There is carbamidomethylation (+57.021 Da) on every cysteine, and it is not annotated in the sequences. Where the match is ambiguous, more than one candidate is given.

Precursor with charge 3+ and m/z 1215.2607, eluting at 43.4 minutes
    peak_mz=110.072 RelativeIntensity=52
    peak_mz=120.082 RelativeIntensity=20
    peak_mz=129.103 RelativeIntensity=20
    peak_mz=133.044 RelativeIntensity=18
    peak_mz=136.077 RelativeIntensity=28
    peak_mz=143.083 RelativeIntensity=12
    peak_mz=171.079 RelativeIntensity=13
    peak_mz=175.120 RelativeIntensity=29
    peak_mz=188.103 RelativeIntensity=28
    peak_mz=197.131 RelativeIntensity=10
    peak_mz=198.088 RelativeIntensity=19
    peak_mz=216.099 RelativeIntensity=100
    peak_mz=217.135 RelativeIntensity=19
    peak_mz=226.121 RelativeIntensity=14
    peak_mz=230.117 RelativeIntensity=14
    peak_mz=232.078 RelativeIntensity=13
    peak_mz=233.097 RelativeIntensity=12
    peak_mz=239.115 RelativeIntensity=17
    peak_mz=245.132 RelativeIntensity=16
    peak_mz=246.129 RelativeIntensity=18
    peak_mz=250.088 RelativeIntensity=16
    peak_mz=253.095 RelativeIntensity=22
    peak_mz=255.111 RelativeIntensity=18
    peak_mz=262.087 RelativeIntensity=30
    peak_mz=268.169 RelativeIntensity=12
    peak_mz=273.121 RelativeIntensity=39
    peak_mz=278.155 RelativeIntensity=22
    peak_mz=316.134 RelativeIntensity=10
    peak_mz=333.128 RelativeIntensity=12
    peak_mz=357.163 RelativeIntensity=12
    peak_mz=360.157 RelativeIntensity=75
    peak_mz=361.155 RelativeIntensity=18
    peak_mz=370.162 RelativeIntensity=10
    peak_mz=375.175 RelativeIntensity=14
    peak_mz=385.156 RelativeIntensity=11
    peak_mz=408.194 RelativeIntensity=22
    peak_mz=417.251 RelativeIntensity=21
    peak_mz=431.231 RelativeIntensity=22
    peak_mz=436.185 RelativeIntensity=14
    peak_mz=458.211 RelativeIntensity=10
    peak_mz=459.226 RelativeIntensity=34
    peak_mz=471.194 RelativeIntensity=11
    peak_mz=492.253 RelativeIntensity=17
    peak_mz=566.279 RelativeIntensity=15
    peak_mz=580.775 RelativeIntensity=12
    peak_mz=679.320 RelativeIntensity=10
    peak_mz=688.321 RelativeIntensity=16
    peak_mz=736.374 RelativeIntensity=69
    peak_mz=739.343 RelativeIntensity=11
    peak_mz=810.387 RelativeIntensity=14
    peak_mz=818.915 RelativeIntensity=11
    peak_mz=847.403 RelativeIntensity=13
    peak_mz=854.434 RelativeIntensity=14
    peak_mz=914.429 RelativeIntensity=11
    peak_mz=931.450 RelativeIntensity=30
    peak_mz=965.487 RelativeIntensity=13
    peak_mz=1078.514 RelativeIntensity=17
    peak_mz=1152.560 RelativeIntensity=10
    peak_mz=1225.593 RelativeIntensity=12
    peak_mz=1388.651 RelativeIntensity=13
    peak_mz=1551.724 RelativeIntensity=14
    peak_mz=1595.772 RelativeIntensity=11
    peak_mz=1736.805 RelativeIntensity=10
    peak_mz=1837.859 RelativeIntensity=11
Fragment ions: y2 (278.155), y4 (492.253), y6 (736.374), y8 (965.487), b2 (216.099), b3 (273.121), b4 (436.185), b12++ (688.321), b14++ (810.387), y1-H2O (129.103), y7-NH3 (847.403), y30-H2O++ (1595.772), b2-H2O (198.088), b3-H2O (255.111), b12-H2O++ (679.320), a2 (188.103), internal ASA (230.117), internal ATC (333.128), internal TCI-H2O (357.163), internal PFD (360.157), internal TCI (375.175), internal PFDV (459.226), internal PVTHM (566.279), H immonium (110.072), F immonium (120.082), C(cam) immonium (133.044), Y immonium (136.077)
Best hit: NTGYFDDKPVTHMIASASAAGVATCITQPFDVMK
Certainty: very likely, 90%
Modified residues: only the fixed ones; Theoretical neutral mass: 3642.7157 Da; Matched intensity: 56%; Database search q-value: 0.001; Species: Clonorchis sinensis; Neutral mass: 3642.760 Da; Termini: one end was not made by the enzyme; Order taken from the database: N1-T2, F5-H12, M13-I14, A15-I26, T27-Q28, P29-F30, D31-V32, M33-K34

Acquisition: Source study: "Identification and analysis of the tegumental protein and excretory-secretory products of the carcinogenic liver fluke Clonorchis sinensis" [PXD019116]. Species listed for the study: Rattus norvegicus and Clonorchis sinensis. Proteome characterisation of adult Clonorchis sinensis liver flukes, a carcinogenic parasite, to find excretory-secretory products, tegument proteins and outer surface proteins. Three fractions were each analysed once: 6-h culture supernatant, sequentially extracted tegument, and surface-biotinylated proteins purified by streptavidin. Proteins in urea lysis buffer were acetone precipitated, reduced, alkylated and trypsin digested, then desalted on Strata X SPE. NanoLC (EASY-nLC 1000, C18) coupled to an LTQ Orbitrap Elite, data-dependent top-20 HCD. Sample details: time: adult stage. The digest was prepared with trypsin. Spectra from LTQ Orbitrap Elite.